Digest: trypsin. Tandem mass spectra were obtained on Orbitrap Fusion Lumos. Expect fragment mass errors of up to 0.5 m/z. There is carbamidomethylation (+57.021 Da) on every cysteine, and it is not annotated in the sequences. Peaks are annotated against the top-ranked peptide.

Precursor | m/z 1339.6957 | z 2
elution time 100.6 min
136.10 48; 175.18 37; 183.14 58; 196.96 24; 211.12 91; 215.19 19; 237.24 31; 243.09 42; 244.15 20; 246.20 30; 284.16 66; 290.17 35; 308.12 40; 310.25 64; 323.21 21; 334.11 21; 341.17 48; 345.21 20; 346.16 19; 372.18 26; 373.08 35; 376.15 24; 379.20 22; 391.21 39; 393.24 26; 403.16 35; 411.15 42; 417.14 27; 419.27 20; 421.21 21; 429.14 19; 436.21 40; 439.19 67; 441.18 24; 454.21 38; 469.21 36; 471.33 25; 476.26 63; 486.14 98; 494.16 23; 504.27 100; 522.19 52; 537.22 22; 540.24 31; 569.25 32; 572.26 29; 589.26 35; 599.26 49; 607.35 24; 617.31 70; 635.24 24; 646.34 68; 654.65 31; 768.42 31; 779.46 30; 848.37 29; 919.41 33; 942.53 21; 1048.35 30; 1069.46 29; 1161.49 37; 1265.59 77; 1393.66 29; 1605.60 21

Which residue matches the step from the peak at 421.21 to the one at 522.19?
A residue mass of 101.05, that of threonine (T), matches the observed gap of 100.98.

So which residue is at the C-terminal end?
K = lysine.

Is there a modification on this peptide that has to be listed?
Negative.

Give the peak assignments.
504.27 [b5-H2O]; 1265.59 [y11]; 617.31 [b6-H2O]; 310.25 [y2]; 522.19 [b5]; 136.10 [imm(Y)]; 411.15 [y3]; 308.12 [b3]; 403.16 [b4-H2O]; 768.42 [y6]; 540.24 [y4]; 1069.46 [y9]; 1393.66 [y13]; 393.24 [a4 or y3-H2O]; 635.24 [b6]; 607.35 [a6]; 494.16 [a5]; 1605.60 [y15]; 421.21 [b4]

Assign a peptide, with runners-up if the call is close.
1. GYSLTIPIVEPDGAPVSTILDETYK [very strong, 99%]

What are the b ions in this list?
b3, b4, b5 and b6.

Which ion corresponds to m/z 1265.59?
You are looking at y11 at m/z 1265.59, which corresponds to the last 11 residues (PVSTILDETYK), charge 1+.

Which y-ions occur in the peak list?
y2, y3, y4, y6, y9, y11, y13 and y15.

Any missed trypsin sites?
The peptide contains none.